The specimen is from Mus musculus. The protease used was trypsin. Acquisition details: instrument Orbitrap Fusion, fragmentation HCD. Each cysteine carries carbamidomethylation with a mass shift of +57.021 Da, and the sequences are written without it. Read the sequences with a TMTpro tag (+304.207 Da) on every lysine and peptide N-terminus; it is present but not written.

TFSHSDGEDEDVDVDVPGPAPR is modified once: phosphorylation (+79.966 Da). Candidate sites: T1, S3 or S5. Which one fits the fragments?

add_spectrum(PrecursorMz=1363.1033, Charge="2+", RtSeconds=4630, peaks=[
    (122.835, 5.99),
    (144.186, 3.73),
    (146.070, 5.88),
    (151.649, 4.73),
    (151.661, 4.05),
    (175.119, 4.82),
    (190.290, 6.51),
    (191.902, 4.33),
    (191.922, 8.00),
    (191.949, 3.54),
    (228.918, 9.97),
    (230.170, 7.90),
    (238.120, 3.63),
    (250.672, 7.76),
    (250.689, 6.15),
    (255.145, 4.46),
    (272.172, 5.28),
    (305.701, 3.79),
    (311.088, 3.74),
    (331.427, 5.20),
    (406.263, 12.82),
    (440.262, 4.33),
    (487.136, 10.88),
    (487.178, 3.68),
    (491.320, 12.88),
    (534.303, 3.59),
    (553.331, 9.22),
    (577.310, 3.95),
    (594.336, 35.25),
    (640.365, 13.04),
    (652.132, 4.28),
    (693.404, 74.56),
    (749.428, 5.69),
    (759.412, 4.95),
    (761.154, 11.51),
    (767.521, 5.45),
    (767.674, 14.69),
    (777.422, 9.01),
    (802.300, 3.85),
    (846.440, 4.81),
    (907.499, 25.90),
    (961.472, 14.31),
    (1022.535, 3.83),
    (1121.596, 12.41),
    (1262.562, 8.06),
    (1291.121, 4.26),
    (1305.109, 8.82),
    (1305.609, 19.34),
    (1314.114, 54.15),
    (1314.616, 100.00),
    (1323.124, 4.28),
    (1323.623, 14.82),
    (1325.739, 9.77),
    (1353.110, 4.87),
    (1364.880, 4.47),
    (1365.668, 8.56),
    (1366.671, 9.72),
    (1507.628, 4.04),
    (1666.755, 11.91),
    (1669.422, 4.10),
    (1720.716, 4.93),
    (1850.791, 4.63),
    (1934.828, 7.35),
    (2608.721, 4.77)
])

Ion(s) b3+ at 640.365 and b4+ at 777.422: match for S5, no match for S3. Fits S5, not T1: b1+ at 406.263, b2+ at 553.331 and b3+ at 640.365. Modified at S5: TFSHS(ph)DGEDEDVDVDVPGPAPR.

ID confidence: high, 99%
Peaks accounted for: 1314.616 = precursor-H3PO4++ 13C; 693.404 = y7+; 1314.114 = precursor-H3PO4++; 594.336 = y6+; 907.499 = y9+; 961.472 = b6-H3PO4+; 640.365 = b3+; 406.263 = b1+; 1121.596 = y11+; 1666.755 = y16+; 1366.671 = y13+ 13C; 553.331 = b2+; 777.422 = b4+; 1365.668 = y13+; 1262.562 = b9-H3PO4+; 1934.828 = b15-H3PO4+; 749.428 = a4+; 272.172 = y2+; 759.412 = b4-H2O+; 1720.716 = b13-H3PO4+; 175.119 = y1+; 846.440 = b5-H3PO4+; 1850.791 = y18-H3PO4+; 255.145 = y2-NH3+; 440.262 = y4+; 577.310 = y6-NH3+; 1022.535 = y10+